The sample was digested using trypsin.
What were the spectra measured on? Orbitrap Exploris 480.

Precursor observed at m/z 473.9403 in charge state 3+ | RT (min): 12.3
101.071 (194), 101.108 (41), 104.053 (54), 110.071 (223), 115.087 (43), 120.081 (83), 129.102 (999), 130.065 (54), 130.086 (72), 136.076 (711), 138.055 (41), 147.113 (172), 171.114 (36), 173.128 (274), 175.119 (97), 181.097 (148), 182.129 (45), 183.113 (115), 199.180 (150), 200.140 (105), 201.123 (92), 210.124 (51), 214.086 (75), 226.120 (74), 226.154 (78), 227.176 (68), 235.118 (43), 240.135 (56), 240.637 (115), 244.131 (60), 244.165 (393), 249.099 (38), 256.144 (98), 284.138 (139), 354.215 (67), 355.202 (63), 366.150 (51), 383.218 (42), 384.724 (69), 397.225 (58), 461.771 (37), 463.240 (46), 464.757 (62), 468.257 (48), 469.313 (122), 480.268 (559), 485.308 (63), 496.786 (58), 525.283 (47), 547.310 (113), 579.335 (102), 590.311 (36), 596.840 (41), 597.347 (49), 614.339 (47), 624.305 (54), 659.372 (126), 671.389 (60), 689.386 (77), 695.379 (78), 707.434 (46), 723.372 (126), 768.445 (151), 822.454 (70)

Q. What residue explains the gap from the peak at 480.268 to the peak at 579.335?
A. The gap equals 99.067 and corresponds to valine (V), which has a residue mass of 99.068.

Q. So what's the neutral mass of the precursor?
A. 1418.799 Da = 3 × (m/z − 1.00728).

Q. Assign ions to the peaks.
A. a(1) (101.071), immonium K (101.108), immonium H (110.071), y(1) (175.119), a(2) (200.140), b(2)-H2O (210.124), y(4)(2+) (240.637), y(6)(2+) (354.215), y(3) (383.218), b(9)-H2O(2+) (461.771), y(4)-NH3 (463.240), p-NH3(3+) (468.257), y(4) (480.268), y(9)(2+) (496.786), y(10)(2+) (547.310), y(5) (579.335), y(11)(2+) (596.840), y(11)(2+) iso1 (597.347), b(12)-H2O(2+) (614.339), b(7)-H2O (695.379), y(6) (707.434), y(7) (822.454)

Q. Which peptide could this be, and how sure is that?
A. QVVTGLDKVPAHR
Confidence: 99%

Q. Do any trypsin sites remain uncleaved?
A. 1, on the C-terminal side of K8.

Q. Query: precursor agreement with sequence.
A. By calculation the m/z is 473.9404, which means an error of -0.2 ppm.

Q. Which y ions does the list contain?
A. y1, y3, y4, y5, y6, y7, y9, y10 and y11.

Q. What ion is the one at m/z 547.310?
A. The ion y(10)(2+) accounts for m/z 547.310: the last 10 residues (TGLDKVPAHR), charge 2+.